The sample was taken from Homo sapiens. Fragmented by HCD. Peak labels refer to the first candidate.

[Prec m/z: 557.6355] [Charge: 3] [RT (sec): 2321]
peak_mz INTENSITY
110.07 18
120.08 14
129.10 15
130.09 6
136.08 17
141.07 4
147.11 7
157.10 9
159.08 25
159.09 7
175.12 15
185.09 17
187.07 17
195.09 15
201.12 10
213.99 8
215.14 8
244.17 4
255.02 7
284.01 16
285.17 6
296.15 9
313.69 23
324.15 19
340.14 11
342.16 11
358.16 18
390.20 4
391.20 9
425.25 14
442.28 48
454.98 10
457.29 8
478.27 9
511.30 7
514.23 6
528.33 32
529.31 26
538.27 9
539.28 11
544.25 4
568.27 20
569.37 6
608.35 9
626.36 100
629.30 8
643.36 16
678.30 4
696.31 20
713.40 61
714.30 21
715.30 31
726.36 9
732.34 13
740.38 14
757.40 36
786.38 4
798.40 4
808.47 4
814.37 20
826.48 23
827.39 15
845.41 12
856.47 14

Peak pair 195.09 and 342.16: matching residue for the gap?
With a residue mass of 147.07, phenylalanine (F) matches the gap of 147.07.

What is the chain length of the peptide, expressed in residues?
It contains 16 residues.

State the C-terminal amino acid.
R, that is, arginine.

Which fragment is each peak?
y(1) +R: 175.12
y(4) +PGI: 442.28
y(5) +S: 529.31
y(6) +P: 626.36
y(6)^2+: 313.69
y(7) +S: 713.40
y(8) +L: 826.48
b(2) +GH: 195.09
b(3) +F: 342.16
b(5) +TT: 544.25
b(7) +ST: 732.34
b(8) +I: 845.41
y(4)-NH3: 425.25
y(5)-H2O: 511.30
y(6)-H2O: 608.35
y(8)-H2O: 808.47
b(3)-H2O: 324.15
int SP-CO: 157.10
int SP: 185.09
int LS: 201.12
int TI: 215.14
H immonium: 110.07
F immonium: 120.08

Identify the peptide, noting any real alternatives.
GHFTTSTILSPSPGIR
Conf.: near certain, 99%

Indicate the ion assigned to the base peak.
Ion y(6) is the peak at m/z 626.36: the last 6 residues (PSPGIR), charge 1+.

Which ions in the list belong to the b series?
b2, b3, b5, b7 and b8.

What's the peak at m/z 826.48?
m/z 826.48 is identified as y(8), representing the last 8 residues (LSPSPGIR), charge 1+.